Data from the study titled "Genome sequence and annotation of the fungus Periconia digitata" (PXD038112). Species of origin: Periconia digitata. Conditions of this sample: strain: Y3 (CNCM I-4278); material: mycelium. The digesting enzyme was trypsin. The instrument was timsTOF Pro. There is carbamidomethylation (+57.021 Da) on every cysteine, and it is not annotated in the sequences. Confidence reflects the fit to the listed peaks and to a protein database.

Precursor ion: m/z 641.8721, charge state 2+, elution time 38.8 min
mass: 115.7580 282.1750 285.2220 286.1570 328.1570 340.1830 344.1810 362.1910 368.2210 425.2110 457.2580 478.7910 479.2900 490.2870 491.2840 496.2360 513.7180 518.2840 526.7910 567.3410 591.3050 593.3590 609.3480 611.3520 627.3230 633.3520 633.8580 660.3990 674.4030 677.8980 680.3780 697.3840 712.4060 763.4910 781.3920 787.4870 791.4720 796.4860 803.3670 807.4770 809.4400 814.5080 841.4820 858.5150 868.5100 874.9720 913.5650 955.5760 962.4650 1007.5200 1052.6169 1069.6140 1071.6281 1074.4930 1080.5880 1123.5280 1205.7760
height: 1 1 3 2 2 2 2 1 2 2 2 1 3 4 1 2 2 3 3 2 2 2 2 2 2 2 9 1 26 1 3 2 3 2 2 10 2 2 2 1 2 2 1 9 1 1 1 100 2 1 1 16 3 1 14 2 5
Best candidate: [Carbamyl]-GLNPALAITEIK
Match confidence: 85%
Other possibilities: n/a
Modifications: carbamylation on the N-terminus | Formula: C57H99N15O18 | Theoretical neutral mass: 1281.7293 Da | Precursor mass error: +0.3 ppm | Intensity explained: 64% | From protein: Succinate dehydrogenase [ubiquinone] iron-sulfur subunit, mitochondrial (PDIGIT_LOCUS14779, A0A9W4USW5) | Location: 292-303 | Protein's organism: Periconia digitata | Order taken from the database: G1-L2, T9-K12
Peak assignments: 955.5760 [y9], 674.4030 [y6], 1069.6140 [y10], 787.4870 [y7], 858.5150 [y8], 490.2870 [y4], 680.3780 [b7], 526.7910 [y10-NH3^2], 633.3520 [prec-NH3^2], 328.1570 [b3], 425.2110 [b4], 344.1810 [ITE internal], 841.4820 [y8-NH3]